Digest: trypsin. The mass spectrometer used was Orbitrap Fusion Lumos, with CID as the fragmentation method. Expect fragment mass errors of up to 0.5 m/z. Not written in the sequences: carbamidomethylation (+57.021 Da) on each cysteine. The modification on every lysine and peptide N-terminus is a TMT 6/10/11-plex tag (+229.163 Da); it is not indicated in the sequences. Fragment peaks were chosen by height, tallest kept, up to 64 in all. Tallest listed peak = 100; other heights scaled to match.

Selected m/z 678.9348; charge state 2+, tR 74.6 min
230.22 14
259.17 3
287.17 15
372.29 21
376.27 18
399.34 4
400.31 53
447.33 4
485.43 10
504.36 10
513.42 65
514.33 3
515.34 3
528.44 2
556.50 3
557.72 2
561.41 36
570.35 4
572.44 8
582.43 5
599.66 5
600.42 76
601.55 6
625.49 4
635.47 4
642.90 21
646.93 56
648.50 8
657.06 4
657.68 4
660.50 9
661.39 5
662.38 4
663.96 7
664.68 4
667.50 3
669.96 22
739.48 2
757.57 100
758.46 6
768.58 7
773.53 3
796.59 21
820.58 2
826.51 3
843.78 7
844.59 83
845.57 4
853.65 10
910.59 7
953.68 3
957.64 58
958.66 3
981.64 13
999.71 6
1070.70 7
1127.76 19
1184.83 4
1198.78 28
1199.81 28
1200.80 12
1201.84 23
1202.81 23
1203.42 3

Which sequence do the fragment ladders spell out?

With a charge of 2+, the precursor at m/z 678.9348 amounts to 1355.855 Da as a neutral molecule.

y-ion ladder, read starting at the C-terminus, from H2O plus a proton (19.018):
y1 376.27: +357.25 = K(+229.16)
y2 447.33: +71.06 = A
y3 504.36: +57.03 = G
y4 561.41: +57.05 = G
y5 660.50: +99.09 = V
y6 757.57: +97.07 = P
y7 844.59: +87.02 = S
y8 957.64: +113.05 = L/I
y9 1070.70: +113.06 = L/I
From the last y ion to the whole peptide (MH+): 286.16 = G with the terminal +229.16

The b ladder begins at 1.007 (a proton) and is read from the N-terminus:
b1 287.17: +286.16 = G with the terminal +229.16
b2 400.31: +113.14 = L/I
b3 513.42: +113.11 = L/I
b4 600.42: +87.00 = S
b6 796.59: +196.17 = a gap that fits P + V (order open)
b7 853.65: +57.06 = G
b8 910.59: +56.94 = G
b9 981.64: +71.05 = A
Gap between the last b ion and the whole peptide (MH+, less water): 357.21 = K(+229.16)

The peptide in the match is GIISPVGGAK, at 1355.854 Da by calculation. The steps do not tell L from I, so the letters chosen there are not shown by the ladders.

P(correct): 99%
Fragment assignments: 259.17 -> a1; 287.17 -> b1; 372.29 -> a2; 376.27 -> y1; 400.31 -> b2; 447.33 -> y2; 485.43 -> a3; 504.36 -> y3; 513.42 -> b3; 514.33 -> b3+i; 561.41 -> y4; 572.44 -> a4; 582.43 -> b4-H2O; 600.42 -> b4; 601.55 -> b4+i; 660.50 -> y5; 661.39 -> y5+i; 669.96 -> precursor-H2O²⁺; 739.48 -> y6-H2O; 757.57 -> y6; 758.46 -> y6+i; 768.58 -> a6; 796.59 -> b6; 826.51 -> y7-H2O; 844.59 -> y7; 845.57 -> y7+i; 853.65 -> b7; 910.59 -> b8; 953.68 -> a9; 957.64 -> y8; 958.66 -> y8+i; 981.64 -> b9; 1070.70 -> y9